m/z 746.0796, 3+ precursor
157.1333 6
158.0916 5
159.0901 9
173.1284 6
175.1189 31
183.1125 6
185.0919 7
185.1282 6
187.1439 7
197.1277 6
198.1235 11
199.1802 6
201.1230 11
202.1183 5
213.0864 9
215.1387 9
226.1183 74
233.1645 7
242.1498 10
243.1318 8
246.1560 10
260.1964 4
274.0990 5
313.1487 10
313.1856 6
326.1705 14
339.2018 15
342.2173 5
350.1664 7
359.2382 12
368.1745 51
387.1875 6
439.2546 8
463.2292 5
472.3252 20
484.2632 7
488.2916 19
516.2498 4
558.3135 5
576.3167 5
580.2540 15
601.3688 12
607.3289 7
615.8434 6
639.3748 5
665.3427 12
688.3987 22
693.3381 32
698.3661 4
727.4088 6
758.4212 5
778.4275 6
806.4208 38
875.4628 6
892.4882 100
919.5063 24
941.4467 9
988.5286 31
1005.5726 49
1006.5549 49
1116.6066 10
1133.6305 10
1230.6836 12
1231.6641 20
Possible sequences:
- MVHPDIILSPQLFGSEILAR (secure)
Modified residues: none | Explained intensity: 81% | Bonds covered: 15 of 19 | Species: Escherichia coli | Order not fixed by the main ion series: M1-H3, P4-D5, F13-G14
Peak labels: [(175.12, "y1"), (246.16, "y2"), (359.24, "y3"), (472.33, "y4"), (601.37, "y5"), (688.40, "y6"), (892.49, "y8"), (1005.57, "y9"), (1133.63, "y10"), (1230.68, "y11"), (615.84, "y11 2+"), (368.17, "b3"), (580.25, "b5"), (693.34, "b6"), (806.42, "b7"), (919.51, "b8"), (158.09, "y1-NH3"), (342.22, "y3-NH3"), (727.41, "y7-H2O"), (875.46, "y8-NH3"), (1116.61, "y10-NH3"), (558.31, "y10-H2O 2+"), (350.17, "b3-H2O"), (988.53, "b9-H2O"), (607.33, "b11-H2O 2+"), (665.34, "a6"), (778.43, "a7"), (157.13, "LA-CO internal"), (173.13, "LS-CO internal"), (183.11, "LS-H2O internal"), (185.09, "SP internal"), (185.13, "LA internal"), (198.12, "PQ-CO internal"), (201.12, "LS internal"), (213.09, "PD internal"), (215.14, "EI-CO internal"), (226.12, "PQ internal"), (242.15, "QL internal"), (243.13, "EI internal"), (313.15, "SPQ internal"), (326.17, "PDI internal"), (339.20, "PQL internal"), (387.19, "GSEI internal"), (439.25, "PDII internal"), (463.23, "HPDI internal"), (639.37, "PDIILS internal")]

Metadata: The sample under study is from Escherichia coli. Protease for the digest: trypsin. Recorded with HCD fragmentation (instrument: Q Exactive).